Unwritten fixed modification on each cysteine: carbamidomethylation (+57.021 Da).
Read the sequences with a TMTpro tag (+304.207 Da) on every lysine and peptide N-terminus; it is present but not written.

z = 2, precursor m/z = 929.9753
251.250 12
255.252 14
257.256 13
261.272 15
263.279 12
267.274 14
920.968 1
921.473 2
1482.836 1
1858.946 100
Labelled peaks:
p-H2O²⁺ 920.97
p-NH3²⁺ 921.47
p 1858.95
Putative peptide: GADCQEVSQEK (prob. 60%)

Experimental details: Taxon: Cricetulus griseus. Conditions of this sample: run type: fraction series; strain: CHO-K1 GS; material: cells; extract: tryptic peptides, high pH reversed-phase fraction; fraction: fraction 1. enzyme=trypsin. Run on timsTOF Pro.